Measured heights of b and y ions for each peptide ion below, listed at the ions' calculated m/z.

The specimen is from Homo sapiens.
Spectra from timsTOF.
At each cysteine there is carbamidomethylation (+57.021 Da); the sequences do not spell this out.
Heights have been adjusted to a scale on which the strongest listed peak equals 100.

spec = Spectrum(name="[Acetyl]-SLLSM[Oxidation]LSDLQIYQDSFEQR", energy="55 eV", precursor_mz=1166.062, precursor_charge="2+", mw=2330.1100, m_z=[432.220,579.289,666.321,781.348,909.406,1072.469], abundance=[56,74,100,74,65,51], ion=["y3","y4","y5","y6","y7","y8"])

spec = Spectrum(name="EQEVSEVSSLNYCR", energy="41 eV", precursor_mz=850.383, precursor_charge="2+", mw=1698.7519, m_z=[498.213,573.251,612.256,702.294,725.340,801.362,812.372,899.404,998.472,1127.515,1214.547,1313.615,1442.658], abundance=[35,48,56,9,45,30,38,100,52,29,16,19,17], ion=["y3","b5","y4","b6","y5","b7","y6","y7","y8","y9","y10","y11","y12"])

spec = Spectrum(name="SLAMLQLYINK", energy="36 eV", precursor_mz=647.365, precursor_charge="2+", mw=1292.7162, m_z=[261.156,272.160,374.240,403.201,516.285,537.303,650.387,757.428,778.446,891.530,920.491,1022.570,1033.575,1093.607], abundance=[41,100,35,21,27,58,35,21,15,43,21,40,31,16], ion=["y2","b3","y3","b4","b5","y4","y5","b7","y6","y7","b8","y8","b9","y9"])

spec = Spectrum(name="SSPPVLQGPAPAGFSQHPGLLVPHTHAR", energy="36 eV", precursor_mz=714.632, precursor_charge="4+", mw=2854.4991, m_z=[311.164,359.691,369.177,383.215,409.225,468.245,484.263,550.820,581.329,599.346,621.322,667.876,709.388,718.374,766.409,775.421,817.443,848.955,863.462,877.466,912.984,930.527,934.499,961.511,997.029,1045.556,1074.067,1194.638,1197.685], abundance=[75,96,39,32,42,100,38,71,49,48,19,66,49,69,21,50,30,20,27,45,33,6,20,76,36,37,58,35,27], ion=["y5(2+)","y6(2+)","b4","y3","y7(2+)","b5","y4","y10(2+)","b6","y11(2+)","y5","y12(2+)","b7","y6","b8","y14(2+)","y7","y15(2+)","b9","y16(2+)","y17(2+)","y8","b10","y18(2+)","y19(2+)","y20(2+)","y21(2+)","y23(2+)","y11"])

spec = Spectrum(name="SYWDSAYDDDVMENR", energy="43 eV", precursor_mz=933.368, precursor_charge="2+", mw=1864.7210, m_z=[418.204,437.182,549.245,648.313,710.278,763.340,873.341,878.367,993.394,1156.458,1227.495,1314.527,1615.633], abundance=[100,45,32,4,24,25,22,15,29,25,9,24,10], ion=["y3","b3","y4","y5","b6","y6","b7","y7","y8","y9","y10","y11","y13"])

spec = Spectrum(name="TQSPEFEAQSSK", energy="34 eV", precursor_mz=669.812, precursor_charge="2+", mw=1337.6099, m_z=[230.114,520.273,649.315,796.384,925.426,1022.479,1109.511], abundance=[71,67,93,100,60,54,29], ion=["b2","y5","y6","y7","y8","y9","y10"])

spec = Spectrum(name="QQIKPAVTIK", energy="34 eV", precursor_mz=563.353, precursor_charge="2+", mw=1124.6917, m_z=[361.245,370.208,460.313,531.350,628.403,756.498,765.462,866.509,869.582,997.640], abundance=[31,30,29,26,100,51,4,14,19,24], ion=["y3","b3","y4","y5","y6","y7","b7","b8","y8","y9"])

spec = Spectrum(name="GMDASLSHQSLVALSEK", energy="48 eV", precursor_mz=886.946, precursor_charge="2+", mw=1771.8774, m_z=[304.096,363.187,462.165,476.271,547.309,646.377,759.461,846.493,927.399,974.552,1014.431,1111.611,1198.643,1226.583,1297.620], abundance=[64,67,100,36,93,98,22,40,67,49,71,67,40,62,49], ion=["b3","y3","b5","y4","y5","y6","y7","y8","b9","y9","b10","y10","y11","b12","b13"])

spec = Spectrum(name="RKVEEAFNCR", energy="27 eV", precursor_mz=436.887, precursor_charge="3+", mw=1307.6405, m_z=[335.150,384.272,449.193,513.314,567.772,596.261,642.357,667.298,713.394,796.341,1024.452], abundance=[66,83,100,87,73,65,96,38,55,59,32], ion=["y2","b3","y3","b4","b9(2+)","y4","b5","y5","b6","y6","y8"])

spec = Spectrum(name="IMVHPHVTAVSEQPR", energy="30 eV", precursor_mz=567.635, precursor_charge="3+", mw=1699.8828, m_z=[245.132,400.230,458.247,481.259,493.767,529.273,562.296,578.312,610.823,616.305,651.337,679.352,715.366,715.371,715.373,728.886,786.410,794.407,814.439,887.458,986.524,986.527,1123.585,1220.638], abundance=[39,64,64,26,36,90,32,32,77,76,47,45,31,100,61,44,36,55,52,76,13,16,27,35], ion=["b2","y3","b8(2+)","b4","y9(2+)","y4","y10(2+)","b5","y11(2+)","y5","b12(2+)","y12(2+)","b13(2+)","b6","y6","y13(2+)","y7","y14(2+)","b7","y8","b9","y9","y10","y11"])

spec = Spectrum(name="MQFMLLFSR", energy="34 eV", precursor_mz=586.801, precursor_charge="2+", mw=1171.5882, m_z=[409.219,522.303,635.388,766.428,913.496], abundance=[93,79,49,82,100], ion=["y3","y4","y5","y6","y7"])

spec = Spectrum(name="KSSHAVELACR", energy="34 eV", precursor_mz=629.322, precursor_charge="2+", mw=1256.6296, m_z=[440.225,511.262,519.271,648.313,747.382,818.419,955.478,1083.525], abundance=[48,65,36,43,72,50,100,18], ion=["b4","b5","y4","y5","y6","y7","y8","b10"])

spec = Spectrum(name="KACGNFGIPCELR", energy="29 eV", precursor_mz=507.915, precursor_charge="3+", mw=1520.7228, m_z=[266.121,337.668,339.655,417.246,531.234,577.276,674.313,674.329,678.303,735.324,844.435,848.408], abundance=[34,51,35,27,16,36,28,100,13,47,17,15], ion=["b5(2+)","y5(2+)","b6(2+)","y3","b5","y4","b12(2+)","y5","b6","b7","y7","b8"])

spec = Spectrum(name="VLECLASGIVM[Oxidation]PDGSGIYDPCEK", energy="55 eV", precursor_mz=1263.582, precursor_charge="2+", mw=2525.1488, m_z=[533.239,615.317,648.266,686.354,773.386,811.329,830.408,943.492,1042.560,1125.488,1189.596], abundance=[70,91,100,66,79,26,70,54,40,22,64], ion=["y4","b5","y5","b6","b7","y6","b8","b9","b10","y10","b11"])